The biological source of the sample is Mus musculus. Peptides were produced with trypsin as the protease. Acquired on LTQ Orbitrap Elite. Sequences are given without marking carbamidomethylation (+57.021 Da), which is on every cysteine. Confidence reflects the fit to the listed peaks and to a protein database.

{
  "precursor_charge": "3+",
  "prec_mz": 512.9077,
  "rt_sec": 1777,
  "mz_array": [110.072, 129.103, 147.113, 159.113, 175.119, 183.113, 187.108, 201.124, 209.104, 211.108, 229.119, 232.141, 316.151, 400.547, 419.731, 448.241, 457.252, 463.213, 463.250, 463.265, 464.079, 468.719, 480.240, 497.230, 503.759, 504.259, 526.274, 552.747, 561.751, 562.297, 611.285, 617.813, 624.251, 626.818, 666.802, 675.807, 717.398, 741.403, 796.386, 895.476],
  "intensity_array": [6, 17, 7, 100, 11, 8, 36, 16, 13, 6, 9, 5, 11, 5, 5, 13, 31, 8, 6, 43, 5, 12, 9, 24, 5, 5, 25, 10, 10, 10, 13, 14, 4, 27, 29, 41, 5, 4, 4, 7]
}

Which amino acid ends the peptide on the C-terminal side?
R, arginine.

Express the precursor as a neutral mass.
A neutral mass of 1535.701 Da follows from (m/z − 1.00728) × 3.

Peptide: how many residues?
14 amino acid residues.

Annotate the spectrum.
175.12 (y1 +R), 232.14 (y2 +G), 457.25 (y4 +PQ), 624.25 (y5 +S[Phospho]), 468.72 (y8++ +PSK), 497.23 (y9++ +G), 561.75 (y10++ +E), 611.29 (y11++ +V), 675.81 (y12++ +E), 187.11 (b2 +SV), 316.15 (b3 +E), 526.27 (y5-H3PO4), 741.40 (y7-H3PO4), 419.73 (y8-H3PO4++), 895.48 (y9-H3PO4), 448.24 (y9-H3PO4++), 552.75 (y10-H2O++), 562.30 (y11-H3PO4++), 626.82 (y12-H3PO4++), 666.80 (y12-H2O++), 159.11 (a2), 201.12 (int. VE-CO), 211.11 (int. VE-H2O), 229.12 (int. VE)

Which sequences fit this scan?
* SVEVEGPSKS[Phospho]PQGR	firm

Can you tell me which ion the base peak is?
The signal at m/z 159.113 is annotated a2: the first 2 residues (SV), charge 1+, minus CO.

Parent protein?
ORC ubiquitin ligase 1 (Obi1, Q8K2Y0), residues 557 to 570.